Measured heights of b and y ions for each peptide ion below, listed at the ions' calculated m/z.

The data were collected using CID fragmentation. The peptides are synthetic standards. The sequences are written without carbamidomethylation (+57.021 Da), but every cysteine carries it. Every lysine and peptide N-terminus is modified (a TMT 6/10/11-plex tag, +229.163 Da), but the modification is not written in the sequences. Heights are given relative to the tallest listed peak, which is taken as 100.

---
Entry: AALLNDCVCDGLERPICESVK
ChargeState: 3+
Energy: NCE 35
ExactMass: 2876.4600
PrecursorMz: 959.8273
mass: [1361.639,758.921,1026.000,827.482,1140.535,1061.586,908.948,485.328,609.347,1197.077,1289.137,1253.619,372.244,598.413,376.276,562.376,851.449,896.450,1083.513,1251.603,816.435,1158.553,1516.835,712.456,1202.069,301.207,987.513,475.344,673.869,691.419,945.984,1086.582,1346.730,730.411,1094.031,1217.687,1246.612,1660.787,531.297,1014.016,1418.661,1631.862]
i: [100,89,45,27,20,19,18,17,15,15,15,12,11,10,9,8,8,8,8,8,7,7,7,6,6,5,5,3,3,3,3,3,3,2,2,2,2,2,1,1,1,1]
label: ["b10","y11++","y15++","b6","y17++","y7","b14++","b3","y8++","y18++","y20++","y19++","b2","b4","y1","y3","y5","y13++","y16++","b20++","y12++","b18++","y11","b5","b19++","b1","b7","y2","y9++","y4","y14++","b8","y9","y10++","b17++","y8","b9","b13","y7++","b16++","b11","y12"]

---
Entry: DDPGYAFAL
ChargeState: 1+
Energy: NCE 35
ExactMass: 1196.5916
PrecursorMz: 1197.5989
mass: [460.224,995.467,1066.504,848.399,777.362,738.382,614.298,345.197,853.409,557.277]
i: [100,78,75,60,46,30,9,6,4,1]
label: ["b2","b7","b8","b6","b5","y7","b4","b1","y8","b3"]

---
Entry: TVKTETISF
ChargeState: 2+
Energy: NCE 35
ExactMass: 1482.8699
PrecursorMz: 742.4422
mass: [616.387,559.845,659.903,509.321,1054.598,444.800,1153.667,430.286,1017.634,331.218,1118.682,787.544,253.118,888.592,1231.766]
i: [100,88,73,54,8,7,7,6,5,4,4,3,2,2,2]
label: ["b7++","b6++","b8++","b5++","y7","b4++","y8","b2","b5","b1","b6","b3","y2","b4","b7"]

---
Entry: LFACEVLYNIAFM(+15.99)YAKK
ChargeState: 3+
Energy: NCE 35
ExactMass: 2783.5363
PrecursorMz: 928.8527
mass: [850.433,949.501,1062.586,343.254,1221.652,376.276,490.323,733.534,804.571,861.986,967.634,1225.649,561.360,666.891,780.455,1148.118,1332.775,1339.692]
i: [100,100,100,75,75,50,50,50,50,50,50,50,25,25,25,25,25,25]
label: ["b5","b6","b7","b1","y16++","y1","b2","y2","y3","y10++","y4","b8","b3","y7++","y9++","y15++","y7","b9"]

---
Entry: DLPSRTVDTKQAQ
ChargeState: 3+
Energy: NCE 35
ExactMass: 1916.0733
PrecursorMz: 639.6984
mass: [557.309,804.478,607.833,345.197,786.949,458.281,499.795,730.407,399.737,886.009,919.505,346.172,450.261,509.790,560.314,681.881,703.430,850.491,460.256,1113.610]
i: [100,38,14,13,6,4,4,4,3,3,3,2,2,2,2,2,2,2,1,1]
label: ["b8++","y5","b9++","b1","y12++","b2","b7++","y11++","b5++","b12++","y6","y3","b6++","y7++","y8++","y10++","y4","b11++","y6++","b8"]

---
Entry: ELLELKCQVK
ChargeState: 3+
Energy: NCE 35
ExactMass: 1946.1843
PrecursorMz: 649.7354
mass: [617.391,794.997,592.886,736.931,714.424,786.465,681.913,376.276,738.455,763.433,585.381,359.213,472.297,475.344,560.849,672.902,603.403,827.508,1120.691,1184.766,1233.775]
i: [100,83,62,58,46,46,39,38,38,34,31,27,26,22,18,17,15,14,3,3,1]
label: ["y6++","y9++","b6++","b8++","b4","b9++","y7++","y1","y8++","y4","b3","b1","b2","y2","y5++","b7++","y3","b5","y5","b6","y6"]

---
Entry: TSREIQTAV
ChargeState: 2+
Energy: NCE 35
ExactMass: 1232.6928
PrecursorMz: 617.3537
mass: [558.814,523.296,472.772,352.200,944.536,816.457,903.489,703.394,408.732,574.351,331.218,418.250,1045.584,1116.621,290.171]
i: [100,59,29,10,9,7,6,5,4,4,3,3,3,2,1]
label: ["b8++","b7++","b6++","b4++","b6","y7","y8","b4","y7++","b3","b1","b2","b7","b8","y3"]

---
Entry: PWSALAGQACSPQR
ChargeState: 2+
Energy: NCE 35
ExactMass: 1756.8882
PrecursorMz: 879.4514
mass: [846.389,855.493,974.447,903.410,784.456,1087.531,671.371,1158.568,1245.600,600.334,1040.573,718.330,1358.672,513.302,1111.610,1583.784,912.514,1271.640,647.293,487.262,1431.680,400.230,327.223,452.209,579.788,623.304,544.269]
i: [100,73,71,70,59,52,47,45,43,34,30,28,22,21,20,16,15,15,14,13,12,8,6,2,2,2,1]
label: ["y7","b6","y9","y8","b5","y10","b4","y11","y12","b3","b8","y6","b11","b2","b9","b13","b7","b10","y5","y4","y13","y3","b1","y8++","y11++","y12++","y10++"]

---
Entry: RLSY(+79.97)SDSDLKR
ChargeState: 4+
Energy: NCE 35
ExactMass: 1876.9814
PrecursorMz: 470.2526
mass: [323.234,617.271,516.242,424.264,568.630,525.293,386.271,175.119,690.324,415.212,559.758,646.808,193.639,458.728,215.825,250.181,293.697,481.777,673.813,266.692,380.748,498.246,746.866]
i: [100,89,68,44,37,9,7,6,6,5,5,5,4,4,2,2,2,2,2,1,1,1,1]
label: ["y3++","b8++","b6++","y5++","b10+++","y7++","b1","y1","y9++","b4++","b7++","y8++","b1++","b5++","y3+++","b2++","b3++","y6++","b9++","y2++","y4++","y10+++","y10++"]

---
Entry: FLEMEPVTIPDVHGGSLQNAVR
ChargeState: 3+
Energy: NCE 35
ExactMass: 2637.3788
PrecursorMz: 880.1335
mass: [675.350,901.485,1349.692,750.406,1038.544,619.365,569.310,844.464,1176.617,1289.701,519.776,1075.570,731.892,782.416,869.458,377.239,1137.612,490.323,787.442,1232.641,1501.781,700.410,587.326,459.267,831.950,1010.518,1252.639,1600.849,976.501,1026.537,1131.581,969.995,1075.039,1147.588,1563.824,345.224,626.823,897.969,926.479,944.997,1090.567,1183.107,1386.754,1462.776,294.167,422.735,451.246]
i: [100,89,87,44,43,39,35,31,26,24,23,23,16,12,11,10,10,9,9,9,9,7,6,5,5,5,5,5,4,4,4,3,3,3,3,2,2,2,2,2,2,2,2,2,1,1,1]
label: ["y13++","y9","y13","b4","y10","b3","y11++","y8","b8","b9","y10++","b7","y14++","y15++","b13++","b1","y11","b2","y7","b21++","b11","y6","y5","y4","y16++","y19++","y12","b12","b6","b17++","y21++","b16++","y20++","b19++","y15","y3","y12++","b14++","b15++","y18++","b18++","b20++","b10","y14","y5++","y8++","y9++"]

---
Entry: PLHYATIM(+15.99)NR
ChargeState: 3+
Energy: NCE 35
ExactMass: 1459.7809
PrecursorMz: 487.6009
mass: [289.162,577.366,370.718,406.237,650.329,721.366,440.307,549.281,586.820,884.429,442.718,275.144,436.197,456.761,511.248,325.668,513.303,643.842,740.429,567.790]
i: [100,98,97,93,73,64,61,25,21,21,16,15,15,13,4,3,3,3,3,1]
label: ["y2","b3","b4++","b5++","y5","y6","b2","y4","b8++","y7","y7++","y4++","y3","b6++","y8++","y5++","b7++","b9++","b4","y9++"]

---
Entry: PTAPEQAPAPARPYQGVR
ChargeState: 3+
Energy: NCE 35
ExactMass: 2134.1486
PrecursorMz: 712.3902
mass: [981.026,818.931,499.308,725.403,705.884,924.499,854.450,719.383,931.492,853.462,428.271,904.974,606.336,230.137,641.854,902.981,1092.589,522.291,459.267,331.209,473.764,557.809,757.420,770.405,875.485,1043.574,438.246,838.952,1211.664,1260.679]
i: [100,91,62,48,43,38,30,29,29,25,23,23,20,14,12,11,11,9,5,4,4,4,4,4,4,4,2,2,2,2]
label: ["b17++","y15++","b3","b5","y13++","b7","y16++","y6","b16++","b6","b2","y17++","y11++","y4++","y12++","b15++","b9","y9++","y4","y3","y8++","y10++","b13++","y14++","y7","y9","y7++","b14++","y11","b11"]